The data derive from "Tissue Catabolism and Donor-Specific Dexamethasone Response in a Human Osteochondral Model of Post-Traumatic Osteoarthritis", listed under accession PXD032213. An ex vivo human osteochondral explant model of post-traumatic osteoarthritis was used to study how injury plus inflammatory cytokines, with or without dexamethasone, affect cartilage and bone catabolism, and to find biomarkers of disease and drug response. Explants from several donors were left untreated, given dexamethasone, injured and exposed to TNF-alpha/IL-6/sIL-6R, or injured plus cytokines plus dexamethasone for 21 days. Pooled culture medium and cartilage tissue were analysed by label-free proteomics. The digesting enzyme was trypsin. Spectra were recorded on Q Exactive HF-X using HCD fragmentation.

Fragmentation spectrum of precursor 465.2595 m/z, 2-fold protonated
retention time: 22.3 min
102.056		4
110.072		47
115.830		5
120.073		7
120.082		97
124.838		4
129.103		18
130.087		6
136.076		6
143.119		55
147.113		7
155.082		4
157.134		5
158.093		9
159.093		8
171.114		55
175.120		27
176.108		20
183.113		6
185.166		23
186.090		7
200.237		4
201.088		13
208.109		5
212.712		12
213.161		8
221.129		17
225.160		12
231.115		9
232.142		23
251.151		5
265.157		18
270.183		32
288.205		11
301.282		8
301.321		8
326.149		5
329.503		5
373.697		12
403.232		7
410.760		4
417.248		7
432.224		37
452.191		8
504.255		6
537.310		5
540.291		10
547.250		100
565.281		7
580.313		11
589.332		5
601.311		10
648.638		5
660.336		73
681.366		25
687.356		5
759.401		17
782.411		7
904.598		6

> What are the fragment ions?
175.120 [y(1)], 232.142 [y(2)], 432.224 [y(4)], 547.250 [y(5)], 660.336 [y(6)], 759.401 [y(7)], 171.114 [b(2)], 270.183 [b(3)], 158.093 [y(1)-NH3], 143.119 [a(2)], 185.166 [int(LV-CO)], 201.088 [int(AE)], 213.161 [int(LV)], 102.056 [Imm-E]

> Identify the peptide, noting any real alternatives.
1. GLVLN(+0.98)AEGR	99%

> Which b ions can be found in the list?
b2 and b3.

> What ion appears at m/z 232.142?
m/z 232.142 corresponds to y(2), i.e. the last 2 residues (GR), charge 1+.